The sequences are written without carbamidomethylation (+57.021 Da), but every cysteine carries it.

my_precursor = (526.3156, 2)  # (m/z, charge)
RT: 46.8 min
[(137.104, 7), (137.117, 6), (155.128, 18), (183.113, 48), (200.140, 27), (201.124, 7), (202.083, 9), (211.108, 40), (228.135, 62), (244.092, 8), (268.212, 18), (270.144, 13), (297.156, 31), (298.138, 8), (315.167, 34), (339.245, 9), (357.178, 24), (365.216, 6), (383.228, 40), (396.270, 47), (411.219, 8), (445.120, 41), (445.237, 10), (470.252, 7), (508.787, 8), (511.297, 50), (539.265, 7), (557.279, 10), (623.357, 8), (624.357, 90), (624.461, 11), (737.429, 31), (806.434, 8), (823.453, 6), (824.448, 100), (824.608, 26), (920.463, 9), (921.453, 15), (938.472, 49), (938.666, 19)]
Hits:
#1 LNSLLDGALK[Label:13C(6)15N(2)] (prob. 99%)
Formula: C40[13C]6H82N10[15N]2O15 | Error: +0.2 ppm | Intensity explained: 46% | Cleavages seen: 7 of 9 | Protein: Uncharacterized protein YggE (yggE, P0ADS7) | Position in protein: 125-134 | Protein's organism: Escherichia coli | Observed mass: 1050.617 Da | Stretches of unproven order: L1-N2
Fragment ions: 155.128 [y1], 268.212 [y2], 339.245 [y3], 396.270 [y4], 511.297 [y5], 228.135 [b2], 315.167 [b3], 137.117 [y1-H2O], 211.108 [b2-NH3], 297.156 [b3-H2O], 298.138 [b3-NH3], 200.140 [a2], 183.113 [SL-H2O internal], 201.124 [SL internal], 202.083 [NS internal], 244.092 [DGA internal], 357.178 [LDGA internal]

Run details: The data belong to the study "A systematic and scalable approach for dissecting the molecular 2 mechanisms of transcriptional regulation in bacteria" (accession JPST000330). The analysed material came from Escherichia coli. The study combines massively parallel reporter assays, DNA affinity chromatography with SILAC mass spectrometry, and information-theoretic modelling to dissect bacterial promoters in Escherichia coli. Promoter DNA regions, such as those of dgoR and purT, are used as baits to identify the transcription factors that bind them, with scrambled DNA as a control. Proteolysis: trypsin. For these measurements the instrument was LTQ Orbitrap Elite and fragmentation was done by HCD.